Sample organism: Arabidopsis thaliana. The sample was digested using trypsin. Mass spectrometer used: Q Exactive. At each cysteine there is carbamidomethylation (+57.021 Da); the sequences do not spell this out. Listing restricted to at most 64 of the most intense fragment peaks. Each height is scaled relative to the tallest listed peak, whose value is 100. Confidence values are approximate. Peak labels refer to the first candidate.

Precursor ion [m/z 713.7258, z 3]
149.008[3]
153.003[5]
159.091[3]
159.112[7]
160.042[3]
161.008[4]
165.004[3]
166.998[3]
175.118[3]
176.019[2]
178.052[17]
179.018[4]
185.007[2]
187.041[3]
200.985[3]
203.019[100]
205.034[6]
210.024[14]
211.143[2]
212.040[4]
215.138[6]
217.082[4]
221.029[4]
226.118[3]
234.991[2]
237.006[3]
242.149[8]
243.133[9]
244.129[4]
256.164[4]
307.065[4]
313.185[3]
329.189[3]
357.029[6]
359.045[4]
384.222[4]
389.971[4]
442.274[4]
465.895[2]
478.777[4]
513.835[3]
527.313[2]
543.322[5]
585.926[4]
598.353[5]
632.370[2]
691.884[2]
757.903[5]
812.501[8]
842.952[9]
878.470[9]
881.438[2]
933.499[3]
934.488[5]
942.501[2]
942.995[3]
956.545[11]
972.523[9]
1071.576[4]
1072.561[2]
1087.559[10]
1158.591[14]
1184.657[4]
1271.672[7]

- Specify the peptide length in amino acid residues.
  21 amino acid residues.

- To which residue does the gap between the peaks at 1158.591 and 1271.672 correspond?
  Gap: 113.081 | Match: leucine or isoleucine (L/I) | Residue mass: 113.084

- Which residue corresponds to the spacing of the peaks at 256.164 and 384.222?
  The distance between the peaks is 128.058, which fits the residue mass of glutamine (Q), 128.059.

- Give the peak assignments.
  175.118: y1; 329.189: y3; 442.274: y4; 543.322: y5; 812.501: y8; 972.523: y9; 1087.559: y10; 1158.591: y11; 1271.672: y12; 757.903: y14^2+; 842.952: y16^2+; 878.470: y17^2+; 942.501: y18^2+; 256.164: b3; 384.222: b4; 934.488: b19^2+; 933.499: y18-H2O^2+; 242.149: AGI internal; 313.185: ALQ internal; 942.995: y18^2+ M+1

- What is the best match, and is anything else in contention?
  AALQAGIDKLADCVGLTLGPR [0.99]

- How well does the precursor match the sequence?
  We calculate m/z 713.7245, so the error is +1.8 ppm.

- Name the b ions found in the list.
  b3, b4 and b19.

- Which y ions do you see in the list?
  y1, y3, y4, y5, y8, y9, y10, y11, y12, y14, y16, y17 and y18.